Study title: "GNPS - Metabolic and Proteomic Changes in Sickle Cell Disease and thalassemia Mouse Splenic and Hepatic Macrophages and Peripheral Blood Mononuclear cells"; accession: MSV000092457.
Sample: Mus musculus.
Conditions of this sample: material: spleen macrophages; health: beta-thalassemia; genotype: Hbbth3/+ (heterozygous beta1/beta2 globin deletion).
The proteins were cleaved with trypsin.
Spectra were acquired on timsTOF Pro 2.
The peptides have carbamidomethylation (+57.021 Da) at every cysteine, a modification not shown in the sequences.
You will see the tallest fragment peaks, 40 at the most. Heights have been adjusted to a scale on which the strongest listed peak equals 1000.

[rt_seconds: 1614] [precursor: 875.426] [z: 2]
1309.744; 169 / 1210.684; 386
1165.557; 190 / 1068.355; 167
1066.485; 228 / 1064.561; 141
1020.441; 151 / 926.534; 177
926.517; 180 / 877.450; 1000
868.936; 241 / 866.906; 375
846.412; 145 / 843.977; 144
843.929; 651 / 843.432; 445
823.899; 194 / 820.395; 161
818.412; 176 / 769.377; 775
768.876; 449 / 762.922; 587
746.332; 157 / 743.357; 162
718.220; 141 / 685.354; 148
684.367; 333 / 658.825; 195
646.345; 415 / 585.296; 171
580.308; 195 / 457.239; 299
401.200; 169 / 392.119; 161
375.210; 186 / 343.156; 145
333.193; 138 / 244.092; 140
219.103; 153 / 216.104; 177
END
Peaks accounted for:
646.345 y(5)
1066.485 y(8) +M[Oxidation]CI
1165.557 y(9) +V
768.876 y(12)++ +KDQ
818.412 y(13)++ +V
457.239 b(4)
585.296 b(5) +Q
684.367 b(6) +V
843.432 precursor-CH4SO++
866.906 precursor-NH3++
769.377 y(12)++ isotope
843.929 precursor-CH4SO++ isotope
Proposed peptides: {"NVKDQVM[Oxidation]CIEQEIK": "90%"}
Molecular formula: C72H124N20O26S2 | Theoretical neutral mass: 1748.8437 Da | Matched intensity: 42% | Bonds covered: 6 of 13 | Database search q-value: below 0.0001 | Source protein: Signal transducer and activator of transcription 1 (Stat1, P42225) | Position in protein: 148-161 | Precursor neutral mass: 1748.837 Da